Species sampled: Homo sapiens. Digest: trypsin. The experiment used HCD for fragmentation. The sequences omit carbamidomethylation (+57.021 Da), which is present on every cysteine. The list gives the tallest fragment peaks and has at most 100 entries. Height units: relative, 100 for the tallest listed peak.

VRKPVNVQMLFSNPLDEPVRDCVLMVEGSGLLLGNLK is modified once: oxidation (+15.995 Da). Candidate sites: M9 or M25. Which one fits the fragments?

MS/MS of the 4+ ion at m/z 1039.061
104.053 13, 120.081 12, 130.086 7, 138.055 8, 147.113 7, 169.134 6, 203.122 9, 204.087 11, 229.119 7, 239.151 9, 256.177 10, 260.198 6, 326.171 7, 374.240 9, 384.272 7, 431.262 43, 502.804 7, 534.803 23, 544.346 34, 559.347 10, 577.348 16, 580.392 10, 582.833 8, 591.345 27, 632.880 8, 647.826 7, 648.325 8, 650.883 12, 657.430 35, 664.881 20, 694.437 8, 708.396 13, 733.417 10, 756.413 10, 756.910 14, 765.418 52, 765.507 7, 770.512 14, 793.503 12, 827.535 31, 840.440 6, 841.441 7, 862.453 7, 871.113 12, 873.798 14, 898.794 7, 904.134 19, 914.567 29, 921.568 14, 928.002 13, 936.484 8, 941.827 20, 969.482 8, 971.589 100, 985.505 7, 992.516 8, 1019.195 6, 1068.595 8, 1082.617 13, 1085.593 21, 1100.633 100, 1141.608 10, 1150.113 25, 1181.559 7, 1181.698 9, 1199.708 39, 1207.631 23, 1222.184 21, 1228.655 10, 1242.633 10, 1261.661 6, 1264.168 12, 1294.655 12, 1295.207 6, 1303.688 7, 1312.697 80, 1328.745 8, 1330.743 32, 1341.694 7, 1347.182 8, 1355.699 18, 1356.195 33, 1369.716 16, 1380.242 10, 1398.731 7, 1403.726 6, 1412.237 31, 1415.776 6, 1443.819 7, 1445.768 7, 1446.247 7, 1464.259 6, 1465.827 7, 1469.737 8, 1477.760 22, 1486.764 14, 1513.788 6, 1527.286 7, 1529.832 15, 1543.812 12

When tested against b13^2 at 765.418, y24^2 at 1312.697 and y13 at 1330.743, the placement at M9 holds and the placement at M25 does not. It sits on M9: VRKPVNVQM(+15.99)LFSNPLDEPVRDCVLMVEGSGLLLGNLK.

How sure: 0.99
Peak labels: {"104.053": "imm. M", "120.081": "b2-NH3^2", "130.086": "y1-NH3", "147.113": "y1", "229.119": "int LD", "239.151": "b2-NH3", "256.177": "b2", "260.198": "y2", "326.171": "int PLD", "374.240": "y3", "384.272": "b3", "431.262": "y4", "534.803": "b9^2", "544.346": "y5", "580.392": "b5", "582.833": "b10-NH3^2", "591.345": "b10^2", "657.430": "y6", "664.881": "b11^2", "694.437": "b6", "708.396": "b12^2", "756.413": "b13-H2O^2", "756.910": "b13-NH3^2", "765.418": "b13^2", "765.507": "a7", "770.512": "y7", "793.503": "b7", "827.535": "y8", "871.113": "b22^3", "904.134": "b23^3", "914.567": "y9", "921.568": "b8", "928.002": "b16^2", "941.827": "b24^3", "971.589": "y10", "985.505": "b25^3", "992.516": "b17^2", "1068.595": "b9", "1082.617": "y11-H2O", "1085.593": "y20^2", "1100.633": "y11", "1141.608": "y21-NH3^2", "1150.113": "y21^2", "1199.708": "y12", "1207.631": "y22^2", "1264.168": "y23^2", "1303.688": "y24-H2O^2", "1312.697": "y24^2", "1328.745": "b11", "1330.743": "y13", "1347.182": "b23-NH3^2", "1355.699": "b23^2", "1356.195": "b23^2+i", "1369.716": "y25^2", "1403.726": "b24-NH3^2", "1412.237": "b24^2", "1415.776": "b12", "1443.819": "y14", "1465.827": "b13-CH4SO", "1477.760": "b25^2", "1486.764": "y27^2", "1527.286": "b26^2", "1529.832": "b13"}